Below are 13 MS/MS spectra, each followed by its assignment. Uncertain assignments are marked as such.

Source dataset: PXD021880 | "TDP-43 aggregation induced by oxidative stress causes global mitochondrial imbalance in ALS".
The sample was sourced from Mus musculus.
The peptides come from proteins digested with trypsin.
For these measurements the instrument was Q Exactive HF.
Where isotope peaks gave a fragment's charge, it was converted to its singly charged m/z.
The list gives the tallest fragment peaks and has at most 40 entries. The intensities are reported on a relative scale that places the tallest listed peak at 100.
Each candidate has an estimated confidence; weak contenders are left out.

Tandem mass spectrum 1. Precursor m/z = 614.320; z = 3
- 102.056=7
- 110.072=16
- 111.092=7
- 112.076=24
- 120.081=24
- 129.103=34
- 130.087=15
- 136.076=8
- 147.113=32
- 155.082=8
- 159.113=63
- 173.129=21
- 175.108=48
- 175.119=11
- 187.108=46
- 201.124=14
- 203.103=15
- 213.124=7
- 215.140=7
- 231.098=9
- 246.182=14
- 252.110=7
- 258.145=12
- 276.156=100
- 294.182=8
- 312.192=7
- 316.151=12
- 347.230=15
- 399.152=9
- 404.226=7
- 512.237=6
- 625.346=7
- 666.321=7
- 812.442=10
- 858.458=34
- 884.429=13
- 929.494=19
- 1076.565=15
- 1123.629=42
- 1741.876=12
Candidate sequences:
1) VSLDVNHFAPD(+57.02)ELTVK: 0.40
2) VSLDVNHFAPDE(+57.02)LTVK: 0.35
Same sequence; the site is what is uncertain.
Peaks accounted for under the best match: immonium E at 102.056, immonium H at 110.072, immonium F at 120.081, y1-H2O+ at 129.103, y1-NH3+ at 130.087, y1+ at 147.113, a2+ at 159.113, b2+ at 187.108, y2+ at 246.182, internal SLD at 316.151, y3+ at 347.230, internal PD(+57.02)E at 399.152, internal PD(+57.02)EL at 512.237, y7+ at 858.458, y8+ at 929.494, y9+ at 1076.565, y15+ at 1741.876

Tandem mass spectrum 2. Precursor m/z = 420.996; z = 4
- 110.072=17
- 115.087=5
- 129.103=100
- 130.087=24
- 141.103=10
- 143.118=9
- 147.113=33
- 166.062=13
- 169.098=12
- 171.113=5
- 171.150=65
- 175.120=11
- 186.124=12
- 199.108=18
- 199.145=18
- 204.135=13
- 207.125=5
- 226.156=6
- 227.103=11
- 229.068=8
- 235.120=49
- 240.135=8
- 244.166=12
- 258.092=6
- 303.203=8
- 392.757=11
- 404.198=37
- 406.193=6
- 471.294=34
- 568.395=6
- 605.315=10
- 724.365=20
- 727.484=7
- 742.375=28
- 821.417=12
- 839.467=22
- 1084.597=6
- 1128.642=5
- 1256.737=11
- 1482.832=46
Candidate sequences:
1) VVPEKGTADKK(+57.02)PAVGK: 0.20
2) VVPEKGTADK(+57.02)KPAVGK: 0.20
3) VVPEKGTAD(+57.02)KKPAVGK: 0.15
4) VVPEK(+57.02)GTADKKPAVGK: 0.10
Same sequence; the site is what is uncertain.
Peaks accounted for under the best match: y1-H2O+ at 129.103, y1-NH3+ at 130.087, y1+ at 147.113, a2+ at 171.150, y2-H2O+ at 186.124, b2+ at 199.145, y2+ at 204.135, y3+ at 303.203, y7++ at 392.757, y5+ at 471.294, y11+ at 1128.642, y12+ at 1256.737, y14+ at 1482.832

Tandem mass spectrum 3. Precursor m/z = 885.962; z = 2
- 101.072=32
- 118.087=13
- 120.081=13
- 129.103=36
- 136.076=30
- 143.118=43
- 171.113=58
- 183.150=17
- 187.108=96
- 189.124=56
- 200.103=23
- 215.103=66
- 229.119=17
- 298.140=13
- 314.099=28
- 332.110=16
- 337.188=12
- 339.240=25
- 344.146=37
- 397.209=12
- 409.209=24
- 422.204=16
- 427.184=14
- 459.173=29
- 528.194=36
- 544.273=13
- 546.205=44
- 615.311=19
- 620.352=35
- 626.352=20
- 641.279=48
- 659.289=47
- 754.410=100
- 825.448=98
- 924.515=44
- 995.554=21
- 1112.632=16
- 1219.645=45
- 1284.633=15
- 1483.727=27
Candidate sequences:
1) DVEDSLPIKESAQAVAV: 0.99
Elemental formula: C76H127N19O29; Cleavages seen: 9 of 16; Protein: Protein SON (Son, Q9QX47)
Peaks accounted for: immonium Q at 101.072, y1+ at 118.087, y2-H2O+ at 171.113, a2+ at 187.108, y2+ at 189.124, b2+ at 215.103, internal EDS-H2O at 314.099, internal EDS at 332.110, internal PIK at 339.240, b3+ at 344.146, b4+ at 459.173, b5-H2O+ at 528.194, b5+ at 546.205, internal PIKESA at 626.352, b6-H2O+ at 641.279, b6+ at 659.289, y11+ at 1112.632, b12+ at 1284.633, b14+ at 1483.727

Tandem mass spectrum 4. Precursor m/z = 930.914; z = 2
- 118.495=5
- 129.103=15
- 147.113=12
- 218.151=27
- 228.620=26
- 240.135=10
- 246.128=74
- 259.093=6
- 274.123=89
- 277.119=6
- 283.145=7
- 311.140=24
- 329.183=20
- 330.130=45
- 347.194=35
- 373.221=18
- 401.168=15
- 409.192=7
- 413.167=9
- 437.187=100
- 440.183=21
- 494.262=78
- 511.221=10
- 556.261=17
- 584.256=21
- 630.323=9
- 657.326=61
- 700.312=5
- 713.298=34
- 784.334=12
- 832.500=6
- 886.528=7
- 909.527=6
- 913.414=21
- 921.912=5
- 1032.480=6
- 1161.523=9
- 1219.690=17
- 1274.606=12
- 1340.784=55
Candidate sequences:
1) SC(+71.04)STHLEEC(+57.02)LGAEPTR: 0.35
Peaks accounted for: y3+ at 373.221, y6+ at 630.323, b6+ at 700.312, b14-H2O++ at 784.334, parent-H2O++ at 921.912, y9+ at 1032.480, y10+ at 1161.523, y11+ at 1274.606

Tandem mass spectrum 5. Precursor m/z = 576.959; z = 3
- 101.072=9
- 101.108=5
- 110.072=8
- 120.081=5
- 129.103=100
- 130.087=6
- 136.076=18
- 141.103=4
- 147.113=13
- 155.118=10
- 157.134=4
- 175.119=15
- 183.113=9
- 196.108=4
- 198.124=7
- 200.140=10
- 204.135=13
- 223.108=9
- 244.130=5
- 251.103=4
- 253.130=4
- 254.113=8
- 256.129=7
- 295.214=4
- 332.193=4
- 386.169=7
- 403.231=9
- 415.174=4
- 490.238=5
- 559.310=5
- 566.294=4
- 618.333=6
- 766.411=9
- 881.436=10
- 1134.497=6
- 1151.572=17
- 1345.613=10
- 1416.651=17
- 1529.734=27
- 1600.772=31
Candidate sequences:
1) KALAAAGYDVEKNNSR, carrying a sodium ion in place of a proton (+21.982 Da) at an undetermined site: 0.40
Peaks accounted for: a1+ at 101.108, immonium Y at 136.076, y1+ at 175.119, b2-NH3+ at 183.113, b2+ at 200.140, b3-H2O+ at 295.214, y4+ at 490.238, y5+ at 618.333, y12+ at 1345.613, y13+ at 1416.651, y14+ at 1529.734, y15+ at 1600.772

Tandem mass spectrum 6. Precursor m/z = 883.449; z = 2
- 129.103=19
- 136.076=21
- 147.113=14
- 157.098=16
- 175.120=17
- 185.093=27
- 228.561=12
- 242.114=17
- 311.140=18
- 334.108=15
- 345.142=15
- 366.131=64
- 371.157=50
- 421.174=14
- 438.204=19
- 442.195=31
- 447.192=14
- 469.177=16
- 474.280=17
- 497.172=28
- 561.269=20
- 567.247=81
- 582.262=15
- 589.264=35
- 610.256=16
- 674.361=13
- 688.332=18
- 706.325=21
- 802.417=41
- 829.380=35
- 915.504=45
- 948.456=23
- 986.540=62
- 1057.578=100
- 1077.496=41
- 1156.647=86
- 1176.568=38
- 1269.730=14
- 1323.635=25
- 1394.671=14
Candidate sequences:
1) YSDMIVAAIQAEK(+57.02)NR: 0.70
Peaks accounted for: immonium Y at 136.076, y1+ at 175.120, internal SDM at 334.108, b3+ at 366.131, internal SDMI at 447.192, a4+ at 469.177, y3+ at 474.280, b4+ at 497.172, a5+ at 582.262, b5+ at 610.256, y5+ at 674.361, y6+ at 802.417, y7+ at 915.504, y8+ at 986.540, y9+ at 1057.578, y10+ at 1156.647, y11+ at 1269.730

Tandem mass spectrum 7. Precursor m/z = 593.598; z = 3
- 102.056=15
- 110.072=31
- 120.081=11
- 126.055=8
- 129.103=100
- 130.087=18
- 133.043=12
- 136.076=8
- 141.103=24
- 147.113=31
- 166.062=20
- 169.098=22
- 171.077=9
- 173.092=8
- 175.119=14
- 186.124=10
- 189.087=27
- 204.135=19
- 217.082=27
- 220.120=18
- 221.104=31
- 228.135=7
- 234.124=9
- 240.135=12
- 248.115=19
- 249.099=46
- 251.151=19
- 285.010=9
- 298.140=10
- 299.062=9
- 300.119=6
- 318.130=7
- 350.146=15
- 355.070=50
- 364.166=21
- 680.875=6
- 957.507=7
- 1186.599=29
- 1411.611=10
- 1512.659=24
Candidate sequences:
1) QHTGERPFAC(+57.02)TEC(+57.02)GK with an M+1 precursor: 0.60
2) IHTGEKPFEC(+57.02)SEC(+57.02)GK: 0.10
3) IHTGEKPYEC(+57.02)AEC(+57.02)GK: 0.10
4) IHTGEKPYAC(+57.02)EEC(+57.02)GK: 0.10
The fragments do not clearly separate these candidates.
Peaks accounted for under the best match: immonium E at 102.056, immonium H at 110.072, immonium F at 120.081, y1-H2O+ at 129.103, y1-NH3+ at 130.087, immonium C(cam) at 133.043, y1+ at 147.113, y2-H2O+ at 186.124, y2+ at 204.135, b2-H2O+ at 248.115, b2-NH3+ at 249.099, b3-NH3+ at 350.146, y3+ at 364.166, y12+ at 1411.611, y13+ at 1512.659

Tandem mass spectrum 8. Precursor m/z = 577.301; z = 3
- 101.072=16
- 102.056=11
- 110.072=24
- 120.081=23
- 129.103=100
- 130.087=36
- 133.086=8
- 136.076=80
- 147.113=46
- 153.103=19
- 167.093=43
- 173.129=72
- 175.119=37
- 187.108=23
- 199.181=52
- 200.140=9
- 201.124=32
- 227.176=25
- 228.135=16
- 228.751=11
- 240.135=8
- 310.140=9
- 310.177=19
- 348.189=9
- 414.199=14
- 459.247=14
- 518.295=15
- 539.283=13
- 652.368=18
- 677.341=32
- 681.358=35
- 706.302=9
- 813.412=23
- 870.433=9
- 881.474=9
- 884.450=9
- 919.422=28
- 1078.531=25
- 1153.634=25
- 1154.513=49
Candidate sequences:
1) RLLEGEDAH(+57.02)LTQYK: 0.40
Peaks accounted for: immonium Q at 101.072, immonium E at 102.056, immonium H at 110.072, y1-H2O+ at 129.103, y1-NH3+ at 130.087, immonium Y at 136.076, y1+ at 147.113, y2+ at 310.177, y7++ at 459.247, y4+ at 539.283, y5+ at 652.368, b6-NH3+ at 681.358, b7+ at 813.412, b8+ at 884.450, b9+ at 1078.531

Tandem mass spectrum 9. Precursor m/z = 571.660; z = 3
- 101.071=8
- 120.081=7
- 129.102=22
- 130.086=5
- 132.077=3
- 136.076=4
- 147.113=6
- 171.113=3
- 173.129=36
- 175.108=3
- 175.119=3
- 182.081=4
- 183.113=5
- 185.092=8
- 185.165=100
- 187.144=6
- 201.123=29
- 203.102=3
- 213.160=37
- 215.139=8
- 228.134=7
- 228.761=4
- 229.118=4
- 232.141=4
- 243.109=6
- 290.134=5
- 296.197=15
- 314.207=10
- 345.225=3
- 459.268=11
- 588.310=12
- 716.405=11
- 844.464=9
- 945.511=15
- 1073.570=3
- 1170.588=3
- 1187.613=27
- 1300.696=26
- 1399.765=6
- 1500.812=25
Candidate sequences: none found

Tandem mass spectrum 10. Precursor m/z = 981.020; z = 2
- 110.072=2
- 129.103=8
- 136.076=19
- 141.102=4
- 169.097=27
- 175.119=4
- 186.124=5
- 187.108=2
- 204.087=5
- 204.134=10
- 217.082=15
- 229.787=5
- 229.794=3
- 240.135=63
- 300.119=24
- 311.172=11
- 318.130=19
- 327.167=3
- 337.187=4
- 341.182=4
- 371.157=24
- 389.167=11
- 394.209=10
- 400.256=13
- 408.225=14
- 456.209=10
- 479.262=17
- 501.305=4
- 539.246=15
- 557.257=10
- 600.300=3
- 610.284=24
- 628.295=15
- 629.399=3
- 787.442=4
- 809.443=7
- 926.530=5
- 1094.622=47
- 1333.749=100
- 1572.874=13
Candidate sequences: none found

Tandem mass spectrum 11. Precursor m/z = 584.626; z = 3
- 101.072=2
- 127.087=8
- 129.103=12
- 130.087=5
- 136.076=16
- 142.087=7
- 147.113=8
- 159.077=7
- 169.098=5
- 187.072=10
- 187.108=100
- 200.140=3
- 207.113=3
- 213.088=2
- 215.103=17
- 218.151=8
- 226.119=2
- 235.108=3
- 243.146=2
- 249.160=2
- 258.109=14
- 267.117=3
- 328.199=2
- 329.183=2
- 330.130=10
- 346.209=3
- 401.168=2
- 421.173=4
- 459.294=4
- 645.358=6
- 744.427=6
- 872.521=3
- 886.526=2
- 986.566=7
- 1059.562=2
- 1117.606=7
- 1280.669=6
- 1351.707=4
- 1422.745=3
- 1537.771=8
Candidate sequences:
1) DVDAAYMNKVE(+57.02)LQAK: 0.75
Peaks accounted for: immonium Q at 101.072, y1-H2O+ at 129.103, y1-NH3+ at 130.087, immonium Y at 136.076, y1+ at 147.113, internal DA-CO at 159.077, internal DA at 187.072, a2+ at 187.108, y2-H2O+ at 200.140, internal AY-CO at 207.113, b2+ at 215.103, y2+ at 218.151, internal AY at 235.108, internal NK at 243.146, internal DAA at 258.109, y3-H2O+ at 328.199, y3-NH3+ at 329.183, b3+ at 330.130, y3+ at 346.209, b4+ at 401.168, internal DAAY at 421.173, y4+ at 459.294, y5+ at 645.358, y6+ at 744.427, y7+ at 872.521, y8+ at 986.566, y9+ at 1117.606, y10+ at 1280.669, y11+ at 1351.707, y12+ at 1422.745, y13+ at 1537.771

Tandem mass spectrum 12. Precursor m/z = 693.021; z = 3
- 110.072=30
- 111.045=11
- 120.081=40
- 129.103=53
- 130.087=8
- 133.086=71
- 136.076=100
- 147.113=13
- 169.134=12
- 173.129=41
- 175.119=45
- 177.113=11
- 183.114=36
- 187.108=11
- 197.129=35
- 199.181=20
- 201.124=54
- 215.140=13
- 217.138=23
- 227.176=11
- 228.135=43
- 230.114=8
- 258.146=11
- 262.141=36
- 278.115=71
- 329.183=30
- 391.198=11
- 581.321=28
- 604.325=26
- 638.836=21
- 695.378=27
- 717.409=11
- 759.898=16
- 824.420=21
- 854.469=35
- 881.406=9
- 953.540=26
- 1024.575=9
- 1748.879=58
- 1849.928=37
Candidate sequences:
1) AGVTTEEIDHAVHLAC(+71.04)IAR: 0.70
Peaks accounted for: immonium H at 110.072, y1+ at 175.119, b3+ at 228.135, internal GVT at 258.146, b4+ at 329.183, y10++ at 581.321, y5+ at 604.325, y11++ at 638.836, y12++ at 695.378, y6+ at 717.409, y13++ at 759.898, y14++ at 824.420, y7+ at 854.469, y8+ at 953.540, y9+ at 1024.575, y15+ at 1748.879, y16+ at 1849.928

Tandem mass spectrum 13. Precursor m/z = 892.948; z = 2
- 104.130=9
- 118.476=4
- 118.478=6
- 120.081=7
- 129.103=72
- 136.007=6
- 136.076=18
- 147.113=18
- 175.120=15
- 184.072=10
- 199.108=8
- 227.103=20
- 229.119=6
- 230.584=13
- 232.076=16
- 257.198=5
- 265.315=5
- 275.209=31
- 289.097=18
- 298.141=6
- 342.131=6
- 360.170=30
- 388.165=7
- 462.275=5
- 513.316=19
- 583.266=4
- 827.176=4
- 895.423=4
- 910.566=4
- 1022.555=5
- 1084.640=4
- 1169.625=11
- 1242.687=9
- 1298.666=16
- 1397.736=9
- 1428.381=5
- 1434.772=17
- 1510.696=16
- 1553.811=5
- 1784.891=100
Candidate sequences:
1) GC(+71.04)GVVEFKDEEFVKK: 0.75
Peaks accounted for: immonium F at 120.081, y1-H2O+ at 129.103, y1+ at 147.113, b2+ at 232.076, y2-H2O+ at 257.198, y2+ at 275.209, b3+ at 289.097, a4+ at 360.170, b4+ at 388.165, y8+ at 1022.555, y9+ at 1169.625, y10+ at 1298.666, y11+ at 1397.736, b13+ at 1510.696, parent+ at 1784.891